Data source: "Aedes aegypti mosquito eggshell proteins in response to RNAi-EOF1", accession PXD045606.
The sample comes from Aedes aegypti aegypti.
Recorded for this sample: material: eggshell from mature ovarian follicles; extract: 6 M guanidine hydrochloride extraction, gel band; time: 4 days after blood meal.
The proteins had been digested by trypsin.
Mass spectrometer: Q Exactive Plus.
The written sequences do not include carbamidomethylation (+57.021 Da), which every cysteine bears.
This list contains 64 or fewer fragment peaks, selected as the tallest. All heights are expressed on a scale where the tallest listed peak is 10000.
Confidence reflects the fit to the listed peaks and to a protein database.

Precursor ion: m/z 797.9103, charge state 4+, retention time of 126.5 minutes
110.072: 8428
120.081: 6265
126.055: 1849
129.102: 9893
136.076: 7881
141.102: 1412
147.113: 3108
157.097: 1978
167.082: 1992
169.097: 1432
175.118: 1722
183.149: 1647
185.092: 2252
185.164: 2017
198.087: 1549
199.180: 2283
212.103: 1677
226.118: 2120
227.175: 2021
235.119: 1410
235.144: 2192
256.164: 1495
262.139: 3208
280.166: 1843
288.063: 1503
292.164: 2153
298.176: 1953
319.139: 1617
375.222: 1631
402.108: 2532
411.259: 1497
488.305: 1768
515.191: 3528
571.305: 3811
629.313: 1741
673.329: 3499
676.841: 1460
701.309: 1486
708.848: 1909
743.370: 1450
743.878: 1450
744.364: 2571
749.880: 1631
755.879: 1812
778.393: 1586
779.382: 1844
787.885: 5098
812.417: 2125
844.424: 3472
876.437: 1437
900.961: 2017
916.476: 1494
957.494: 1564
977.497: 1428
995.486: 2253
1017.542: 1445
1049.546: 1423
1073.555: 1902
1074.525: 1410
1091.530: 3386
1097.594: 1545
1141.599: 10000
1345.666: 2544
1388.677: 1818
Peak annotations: 147.113 [y_1] | 262.139 [y_2] | 375.222 [y_3] | 488.305 [y_4] | 916.476 [y_7] | 1141.599 [y_9] | 571.305 [y_9++] | 1345.666 [y_11] | 673.329 [y_11++] | 708.848 [y_12++] | 744.364 [y_13++] | 787.885 [y_14++] | 844.424 [y_15++] | 900.961 [y_16++] | 957.494 [y_17++] | 1049.546 [y_19++] | 876.437 [b_8] | 977.497 [b_9] | 1091.530 [b_10] | 129.102 [y_1-H2O] | 755.879 [y_14-CH4SO++] | 779.382 [y_14-NH3++] | 1074.525 [b_10-NH3] | 629.313 [b_12-H2O++] | 235.144 [a_2] | 157.097 [internal-PS-CO] | 167.082 [internal-PS-H2O] | 185.092 [internal-PS] | 199.180 [internal-LI-CO] | 212.103 [internal-NP] | 226.118 [internal-PQ] | 227.175 [internal-LI] | 280.166 [internal-PSL-H2O] | 292.164 [internal-YK] | 298.176 [internal-PSL] | 411.259 [internal-PSLI] | 110.072 [imm. H] | 136.076 [imm. Y]
Peptide candidates:
1) VYKPTDATTNPSLILSAAGM[+15.9949]PQYQHLIDK - confident, 99%
Formula: C142H226N36O45S | Calculated mass: 3187.6224 Da | Mass error: -3.2 ppm | Bond coverage: 16 of 28 | Neutral mass: 3187.612 Da | Order taken from the database: V1-T8, P11-S12, G19-M20, P21-Q22, Y23-H25